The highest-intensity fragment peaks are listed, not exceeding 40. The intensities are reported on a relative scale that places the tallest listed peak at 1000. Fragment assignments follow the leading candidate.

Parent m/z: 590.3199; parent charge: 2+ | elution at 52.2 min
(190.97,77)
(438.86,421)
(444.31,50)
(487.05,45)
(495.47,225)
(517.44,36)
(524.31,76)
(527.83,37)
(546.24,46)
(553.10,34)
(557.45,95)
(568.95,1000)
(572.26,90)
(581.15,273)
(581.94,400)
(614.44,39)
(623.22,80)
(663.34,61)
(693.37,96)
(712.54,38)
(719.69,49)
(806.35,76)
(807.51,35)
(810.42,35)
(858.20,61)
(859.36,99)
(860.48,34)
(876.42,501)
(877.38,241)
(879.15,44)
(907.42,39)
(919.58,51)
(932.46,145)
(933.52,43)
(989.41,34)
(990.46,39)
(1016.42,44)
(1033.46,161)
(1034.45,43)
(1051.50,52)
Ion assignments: 623.22 (y_5) | 876.42 (y_7) | 438.86 (y_7 2+) | 989.41 (y_8) | 495.47 (y_8 2+) | 190.97 (b_1) | 557.45 (b_4) | 932.46 (b_7) | 1033.46 (b_8) | 859.36 (y_7-NH3) | 1016.42 (b_8-NH3) | 581.15 (p-H2O 2+) | 860.48 (y_7-NH3 isotope) | 877.38 (y_7 isotope) | 933.52 (b_7 isotope) | 1034.45 (b_8 isotope)
Interpretation: (+43.01)-FLPRPMFTK
Probability: 85%
Lower-ranked matches: other (15%)
Calculated mass: 1178.6270 Da
Error: -1.5 ppm
Share of listed intensity explained: 50%
Backbone bonds with an ion: 5 of 8
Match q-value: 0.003
Protein match: Glutathione S-transferase Mu 7 (Gstm7, Q80W21)
Position in protein: 203-211

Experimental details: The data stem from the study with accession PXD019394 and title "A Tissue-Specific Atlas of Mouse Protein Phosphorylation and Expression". The biological material was derived from Mus musculus. For digestion, trypsin was used. Setup: LTQ Orbitrap, CID. Fragment masses are of low resolution, good to about 0.5 m/z.